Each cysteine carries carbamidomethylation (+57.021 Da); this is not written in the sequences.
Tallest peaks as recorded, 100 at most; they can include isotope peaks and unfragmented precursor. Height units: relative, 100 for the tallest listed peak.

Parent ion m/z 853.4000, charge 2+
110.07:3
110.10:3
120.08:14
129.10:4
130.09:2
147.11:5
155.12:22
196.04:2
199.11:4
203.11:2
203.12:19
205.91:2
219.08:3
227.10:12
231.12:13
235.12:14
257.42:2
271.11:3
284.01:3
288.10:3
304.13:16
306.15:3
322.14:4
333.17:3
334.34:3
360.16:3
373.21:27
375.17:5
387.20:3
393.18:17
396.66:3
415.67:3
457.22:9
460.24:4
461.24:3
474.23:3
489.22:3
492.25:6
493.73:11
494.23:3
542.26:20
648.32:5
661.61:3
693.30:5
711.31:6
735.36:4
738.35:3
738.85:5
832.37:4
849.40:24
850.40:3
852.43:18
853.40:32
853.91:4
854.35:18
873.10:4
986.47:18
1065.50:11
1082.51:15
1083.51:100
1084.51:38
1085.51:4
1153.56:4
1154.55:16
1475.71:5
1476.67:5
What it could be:
* VMSSFAPHNSSTSPQ(+0.98)K 99%
PTMs: deamidation on Q15 | Formula: C72H112N20O26S | Calculated mass: 1704.7777 Da | Protein's organism: Homo sapiens | Neutral mass: 1704.785 Da | Order not fixed by the main ion series: V1-M2, S3-F5, S11-T12, P14-Q15
Matched peaks: 147.11 y1, 373.21 y3, 460.24 y4, 648.32 y6, 735.36 y7, 849.40 y8, 986.47 y9, 493.73 y9++, 1083.51 y10, 542.26 y10++, 1154.55 y11, 738.35 y14++, 231.12 b2, 129.10 y1-H2O, 130.09 y1-NH3, 832.37 y8-NH3, 1065.50 y10-H2O, 203.12 a2, 853.40 p++, 199.11 PQ(+0.98)-CO internal, 219.08 MS internal, 227.10 PQ(+0.98) internal, 235.12 PH internal, 304.13 SSF-H2O internal, 306.15 SFA internal, 322.14 SSF internal, 393.18 SSFA internal, 110.07 imm(H), 120.08 imm(F), 494.23 y9++ 13C, 738.85 y14++ 13C, 850.40 y8 13C, 853.91 p++ 13C, 1084.51 y10 13C, 1085.51 y10 13C2

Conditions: Taxon: Homo sapiens. Digest: trypsin. Note that fragmentation was by HCD.